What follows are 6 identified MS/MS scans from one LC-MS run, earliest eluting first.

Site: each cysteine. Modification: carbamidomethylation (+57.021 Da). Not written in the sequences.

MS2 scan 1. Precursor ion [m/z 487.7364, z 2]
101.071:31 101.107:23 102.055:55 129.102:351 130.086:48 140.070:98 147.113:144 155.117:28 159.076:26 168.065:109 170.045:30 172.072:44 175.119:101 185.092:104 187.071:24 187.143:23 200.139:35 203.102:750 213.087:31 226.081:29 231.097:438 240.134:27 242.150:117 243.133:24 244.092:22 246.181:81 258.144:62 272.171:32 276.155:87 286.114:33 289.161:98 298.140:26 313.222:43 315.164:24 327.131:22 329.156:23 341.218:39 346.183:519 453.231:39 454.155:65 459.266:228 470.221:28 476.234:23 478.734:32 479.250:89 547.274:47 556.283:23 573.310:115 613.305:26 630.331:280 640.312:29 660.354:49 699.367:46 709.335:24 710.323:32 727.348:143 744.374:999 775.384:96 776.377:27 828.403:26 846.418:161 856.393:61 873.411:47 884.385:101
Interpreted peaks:
- y8, 744.374
- a2, 203.102
- y4, 346.183
- b2, 231.097
- y7, 630.331
- y5, 459.266
- y8-NH3, 727.348
- y6, 573.310
- y1, 175.119
- y3, 289.161
- y9-NH3, 856.393
- imm E, 102.055
- y9, 873.411
- internal-NG, 172.072
- internal-NGN, 286.114
- precursor-H2O^2+, 478.734
- b2-H2O, 213.087
- internal-EN-H2O, 226.081
- y7-NH3, 613.305
- y6-NH3, 556.283
- y4-NH3, 329.156
- b3-H2O, 327.131
- internal-EN, 244.092
Peptide: TENGNLGGGR, 99%
Explained intensity: 62% | Measured neutral mass: 973.458 Da

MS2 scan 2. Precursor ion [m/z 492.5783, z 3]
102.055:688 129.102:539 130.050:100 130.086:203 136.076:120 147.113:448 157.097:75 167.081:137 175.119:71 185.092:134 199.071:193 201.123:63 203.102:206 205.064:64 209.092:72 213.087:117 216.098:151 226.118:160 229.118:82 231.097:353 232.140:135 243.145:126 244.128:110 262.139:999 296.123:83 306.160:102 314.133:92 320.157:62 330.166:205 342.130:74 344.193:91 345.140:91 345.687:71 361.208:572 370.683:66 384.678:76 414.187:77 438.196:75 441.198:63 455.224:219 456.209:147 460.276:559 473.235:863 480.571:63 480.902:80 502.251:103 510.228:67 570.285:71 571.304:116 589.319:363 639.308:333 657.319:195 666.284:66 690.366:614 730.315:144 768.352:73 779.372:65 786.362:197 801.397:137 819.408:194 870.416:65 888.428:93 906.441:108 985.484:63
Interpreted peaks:
- y2, 262.139
- b4, 473.235
- imm E, 102.055
- y6, 690.366
- y3, 361.208
- y4, 460.276
- y1-H2O, 129.102
- y1, 147.113
- y5, 589.319
- internal-TE, 231.097
- b6-H2O, 639.308
- b4-H2O, 455.224
- internal-TE-CO, 203.102
- internal-TEV, 330.166
- y1-NH3, 130.086
- b7, 786.362
- b6, 657.319
- y7, 819.408
- b2-NH3, 226.118
- internal-NT, 216.098
- b4-NH3, 456.209
- y7-H2O, 801.397
- internal-PS-H2O, 167.081
- internal-PS, 185.092
- b2, 243.145
- internal-TE-H2O, 213.087
- y5-H2O, 571.304
- y2-H2O, 244.128
- y8, 906.441
- y9^2+, 502.251
- y8-H2O, 888.428
- internal-EPS, 314.133
- internal-NTE, 345.140
- b3, 344.193
- internal-EPS-H2O, 296.123
- internal-EV, 229.118
- b7-H2O^2+, 384.678
- internal-PS-CO, 157.097
- b7-H2O, 768.352
- y6^2+, 345.687
- b5, 570.285
- internal-EV-CO, 201.123
- y9-H2O, 985.484
- b6-H2O^2+, 320.157
Peptide: KNTEPSETEVVDK, 99%
Explained intensity: 86% | Measured neutral mass: 1474.713 Da

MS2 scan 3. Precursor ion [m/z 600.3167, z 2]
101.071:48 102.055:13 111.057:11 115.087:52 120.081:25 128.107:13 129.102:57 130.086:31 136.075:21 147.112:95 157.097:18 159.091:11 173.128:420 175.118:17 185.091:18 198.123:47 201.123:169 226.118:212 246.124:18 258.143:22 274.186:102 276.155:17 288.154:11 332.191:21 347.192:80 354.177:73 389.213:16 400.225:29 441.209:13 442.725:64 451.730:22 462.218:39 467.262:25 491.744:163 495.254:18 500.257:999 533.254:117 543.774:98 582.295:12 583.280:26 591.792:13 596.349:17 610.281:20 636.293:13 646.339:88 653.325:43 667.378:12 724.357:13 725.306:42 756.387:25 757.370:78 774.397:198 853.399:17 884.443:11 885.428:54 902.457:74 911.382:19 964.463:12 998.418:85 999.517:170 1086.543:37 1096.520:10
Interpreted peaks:
- y9^2+, 500.257
- a2, 173.128
- internal-PQ, 226.118
- y7, 774.397
- y9, 999.517
- b2, 201.123
- y9-NH3^2+, 491.744
- y5, 533.254
- y10^2+, 543.774
- y1, 147.112
- y6, 646.339
- y3, 347.192
- y7-NH3, 757.370
- y8, 902.457
- internal-PQQ, 354.177
- y8-H2O^2+, 442.725
- y1-H2O, 129.102
- y8-NH3, 885.428
- imm Q, 101.071
- internal-PQ-CO, 198.123
- internal-PQQIAD, 653.325
- y4, 462.218
- y10, 1086.543
- y1-NH3, 130.086
- internal-PQQI, 467.262
- y7-H2O, 756.387
- y8^2+, 451.730
- y2-H2O, 258.143
- internal-SP, 185.091
- internal-SP-CO, 157.097
- y2, 276.155
- internal-SPQQ, 441.209
- imm E, 102.055
- b6, 667.378
- y8-H2O, 884.443
Peptide: ISPQQIADAEK, 99%
Explained intensity: 85% | Measured neutral mass: 1198.619 Da

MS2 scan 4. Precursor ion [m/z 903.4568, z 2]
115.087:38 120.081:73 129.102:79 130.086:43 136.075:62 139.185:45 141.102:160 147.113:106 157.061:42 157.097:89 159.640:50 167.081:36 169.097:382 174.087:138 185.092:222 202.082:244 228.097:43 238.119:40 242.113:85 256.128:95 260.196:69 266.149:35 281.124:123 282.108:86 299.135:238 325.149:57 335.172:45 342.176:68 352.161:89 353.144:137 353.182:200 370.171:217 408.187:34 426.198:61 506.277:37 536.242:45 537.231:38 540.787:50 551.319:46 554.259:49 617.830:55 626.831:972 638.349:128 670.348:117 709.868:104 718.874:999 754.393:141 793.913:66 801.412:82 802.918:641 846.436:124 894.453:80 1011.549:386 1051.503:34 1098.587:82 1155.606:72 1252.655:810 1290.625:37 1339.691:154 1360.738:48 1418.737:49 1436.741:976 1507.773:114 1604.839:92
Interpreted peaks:
- y14^2+, 718.874
- y14, 1436.741
- y12^2+, 626.831
- y12, 1252.655
- y16^2+, 802.918
- y9, 1011.549
- internal-PA, 169.097
- b2, 202.082
- b3, 299.135
- internal-SP, 185.092
- b4, 370.171
- internal-SPAP, 353.182
- internal-PA-CO, 141.102
- y13, 1339.691
- y15^2+, 754.393
- a2, 174.087
- b4-NH3, 353.144
- y6, 638.349
- y17^2+, 846.436
- b3-H2O, 281.124
- y13^2+, 670.348
- y15, 1507.773
- y1, 147.113
- y14-H2O^2+, 709.868
- internal-SPA, 256.128
- y16, 1604.839
- b4-H2O, 352.161
- internal-SP-CO, 157.097
- b3-NH3, 282.108
- internal-SPG, 242.113
- y10, 1098.587
- y7, 801.412
- precursor-H2O^2+, 894.453
- y1-H2O, 129.102
- imm F, 120.081
- y11, 1155.606
- y2, 260.196
- a4, 342.176
- y16-H2O^2+, 793.913
- imm Y, 136.075
- internal-PSPGS, 426.198
- y12-H2O^2+, 617.830
- y10-H2O^2+, 540.787
- y14-H2O, 1418.737
- b6, 554.259
- y5, 551.319
- b6-H2O, 536.242
- y1-NH3, 130.086
- internal-SPA-H2O, 238.119
- b6-NH3, 537.231
- y9^2+, 506.277
- internal-SP-H2O, 167.081
- internal-PAP, 266.149
Peptide: NSPAPSPGSPLYSSGFLK, 99%
Explained intensity: 95% | Measured neutral mass: 1804.899 Da

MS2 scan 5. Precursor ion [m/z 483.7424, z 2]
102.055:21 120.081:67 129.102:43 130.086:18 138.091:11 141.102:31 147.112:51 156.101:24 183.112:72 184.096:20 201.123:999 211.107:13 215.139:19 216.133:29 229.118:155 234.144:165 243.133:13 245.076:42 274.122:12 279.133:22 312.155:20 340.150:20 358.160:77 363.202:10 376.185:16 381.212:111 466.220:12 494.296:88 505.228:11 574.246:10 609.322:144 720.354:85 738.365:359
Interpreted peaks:
- a2, 201.123
- y6, 738.365
- y2, 234.144
- b2, 229.118
- y5, 609.322
- y3, 381.212
- y4, 494.296
- y6-H2O, 720.354
- b3, 358.160
- imm F, 120.081
- y1, 147.112
- y1-H2O, 129.102
- internal-ED, 245.076
- y2-H2O, 216.133
- imm E, 102.055
- b3-H2O, 340.150
- internal-LE-CO, 215.139
- y1-NH3, 130.086
- internal-DLF, 376.185
- internal-LE, 243.133
- b2-H2O, 211.107
- internal-EDLF, 505.228
- y3-H2O, 363.202
Peptide: DLEDLFSK, 99%
Explained intensity: 92% | Measured neutral mass: 965.470 Da

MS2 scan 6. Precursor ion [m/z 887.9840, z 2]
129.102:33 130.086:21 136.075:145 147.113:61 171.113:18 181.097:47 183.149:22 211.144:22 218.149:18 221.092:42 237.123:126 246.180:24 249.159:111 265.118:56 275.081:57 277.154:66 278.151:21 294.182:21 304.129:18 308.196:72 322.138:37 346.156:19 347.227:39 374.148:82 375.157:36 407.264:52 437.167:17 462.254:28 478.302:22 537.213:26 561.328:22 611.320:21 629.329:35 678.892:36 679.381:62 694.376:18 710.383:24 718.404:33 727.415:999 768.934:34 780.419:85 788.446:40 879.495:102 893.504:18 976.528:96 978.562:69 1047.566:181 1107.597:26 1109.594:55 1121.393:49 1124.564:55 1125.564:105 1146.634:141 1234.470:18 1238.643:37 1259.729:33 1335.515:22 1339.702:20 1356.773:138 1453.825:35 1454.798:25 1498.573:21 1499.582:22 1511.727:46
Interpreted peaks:
- y15^2+, 727.415
- y11, 1047.566
- imm Y, 136.075
- y12, 1146.634
- y14, 1356.773
- y10, 976.528
- internal-PPI, 308.196
- y1, 147.113
- internal-PPIV, 407.264
- b2, 221.092
- y8, 788.446
- y3, 347.227
- b3, 322.138
- y14^2+, 678.892
- y15, 1453.825
- b6, 629.329
- y16-H2O^2+, 768.934
- y13, 1259.729
- y15-H2O^2+, 718.404
- y1-H2O, 129.102
- y4, 462.254
- b7-H2O, 710.383
- y2, 246.180
- y5, 561.328
- internal-PPIVA, 478.302
- internal-PI, 211.144
- internal-PI-CO, 183.149
- y1-NH3, 130.086
- b6-H2O, 611.320
- b3-H2O, 304.129
- internal-VA, 171.113
Peptide: YGTPPIVASTGGLVDTVK, 99%
Explained intensity: 62% | Measured neutral mass: 1773.953 Da

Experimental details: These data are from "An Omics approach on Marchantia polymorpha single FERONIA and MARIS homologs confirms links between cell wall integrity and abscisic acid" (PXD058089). The specimen is from Marchantia polymorpha. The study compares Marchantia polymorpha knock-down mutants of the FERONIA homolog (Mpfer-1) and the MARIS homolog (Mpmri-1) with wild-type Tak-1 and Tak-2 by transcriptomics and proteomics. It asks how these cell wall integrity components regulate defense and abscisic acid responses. Experimental condition: run type: fraction series; material: thallus with rhizoids; pooled conditions: Tak-1, Tak-2, Mpfer-1, Mpmri-1; extract: strong cation exchange fractionation; fraction: SCX fraction 5. The proteins were cleaved with trypsin. Spectra were recorded on Q Exactive Plus using HCD fragmentation.